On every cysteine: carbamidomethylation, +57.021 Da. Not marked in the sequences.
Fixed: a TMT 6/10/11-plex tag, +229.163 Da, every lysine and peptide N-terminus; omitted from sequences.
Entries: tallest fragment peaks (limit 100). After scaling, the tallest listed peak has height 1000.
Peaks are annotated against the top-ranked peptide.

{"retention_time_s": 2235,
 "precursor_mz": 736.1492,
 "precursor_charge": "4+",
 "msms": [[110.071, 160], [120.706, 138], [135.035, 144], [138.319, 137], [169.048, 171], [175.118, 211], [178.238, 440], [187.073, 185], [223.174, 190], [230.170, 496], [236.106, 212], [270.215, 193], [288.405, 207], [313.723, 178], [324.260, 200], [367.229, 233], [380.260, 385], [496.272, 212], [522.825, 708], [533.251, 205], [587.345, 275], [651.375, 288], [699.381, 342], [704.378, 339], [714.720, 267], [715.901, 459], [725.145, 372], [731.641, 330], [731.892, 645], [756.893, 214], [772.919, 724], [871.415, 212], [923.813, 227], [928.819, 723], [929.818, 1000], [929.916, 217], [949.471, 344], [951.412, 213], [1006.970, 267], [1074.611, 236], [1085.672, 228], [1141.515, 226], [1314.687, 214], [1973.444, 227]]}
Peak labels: 110.071 Imm-H; 175.118 y1+; 230.170 whole tag; 380.260 b3++; 522.825 b6++; 587.345 b7++; 651.375 b8++; 699.381 y9++; 715.901 b9++; 731.641 precursor-H2O++++; 731.892 precursor-NH3++++; 772.919 b10++; 949.471 y13++; 1074.611 y7+
Peptide call: KTAGIDEQENWHEGKENIR (confidence 0.99)
Modifications: only the fixed ones
Calculated monoisotopic mass: 2940.5662 Da
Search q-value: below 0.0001
Source protein: Cytosol aminopeptidase (LAP3, A0ABI7ZES9)
Protein positions: 104-122
Neutral mass: 2940.568 Da
Order not shown by the fragments: K1-A3, G4-D6, W11-H12, E13-I18

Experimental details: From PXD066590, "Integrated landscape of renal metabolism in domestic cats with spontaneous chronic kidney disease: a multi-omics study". The sample originates from Felis catus. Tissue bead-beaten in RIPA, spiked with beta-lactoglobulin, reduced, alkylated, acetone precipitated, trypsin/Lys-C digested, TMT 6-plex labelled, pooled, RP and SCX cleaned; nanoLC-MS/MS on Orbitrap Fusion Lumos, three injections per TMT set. Experimental condition: material: kidney cortex. The proteins were cleaved with trypsin. Instrument of acquisition: Orbitrap Fusion Lumos.